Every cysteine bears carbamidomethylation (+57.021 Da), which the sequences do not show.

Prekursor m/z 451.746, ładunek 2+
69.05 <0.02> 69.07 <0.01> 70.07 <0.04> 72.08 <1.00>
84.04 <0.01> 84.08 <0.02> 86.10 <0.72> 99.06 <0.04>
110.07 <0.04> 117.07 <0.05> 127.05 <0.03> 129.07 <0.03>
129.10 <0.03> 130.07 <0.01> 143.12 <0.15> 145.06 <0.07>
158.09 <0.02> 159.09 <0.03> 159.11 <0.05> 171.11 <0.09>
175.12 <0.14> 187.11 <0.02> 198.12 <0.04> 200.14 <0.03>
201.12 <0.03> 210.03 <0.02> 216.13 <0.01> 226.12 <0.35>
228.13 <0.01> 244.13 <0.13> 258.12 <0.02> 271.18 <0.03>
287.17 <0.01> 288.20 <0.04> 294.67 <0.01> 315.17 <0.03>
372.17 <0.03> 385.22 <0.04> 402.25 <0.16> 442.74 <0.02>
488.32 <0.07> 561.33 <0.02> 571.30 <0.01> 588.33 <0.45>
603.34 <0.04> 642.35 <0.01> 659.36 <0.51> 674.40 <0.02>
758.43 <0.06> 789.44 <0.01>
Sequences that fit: {"GSVAWNLR": 0.99}
Modifications: none
Elemental formula: C40H63N13O11
Intensity explained: 89%
From protein: Probable ATP-binding component of ABC transporter (PA4222, Q9HWG7)
Protein positions: 416-423
Organism: Pseudomonas aeruginosa
Fragment assignments: Imm-V 72.08, Imm-L/I 86.10, a(2) 117.07, b(2)-H2O 127.05, int VA-CO 143.12, b(2) 145.06, y(1)-NH3 158.09, Imm-W 159.09, int SV-CO 159.11, int VA 171.11, y(1) 175.12, int SV 187.11, int NL-CO 200.14, a(3) 216.13, b(3)-H2O 226.12, int NL 228.13, b(3) 244.13, int AW 258.12, y(2)-NH3 271.18, a(4) 287.17, y(2) 288.20, y(4)++ 294.67, b(4) 315.17, int AWN 372.17, y(3)-NH3 385.22, y(3) 402.25, precursor-H2O++ 442.74, y(4)-NH3 571.30, y(4) 588.33, y(5) 659.36, y(6) 758.43

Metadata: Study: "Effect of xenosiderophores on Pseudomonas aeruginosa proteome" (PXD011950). The sample was taken from Pseudomonas aeruginosa PAO1. Sample details: strain: PAO1; material: cell lysate; medium: iron-starvation medium. Cleaved with trypsin. Tandem mass spectra were obtained on Q Exactive.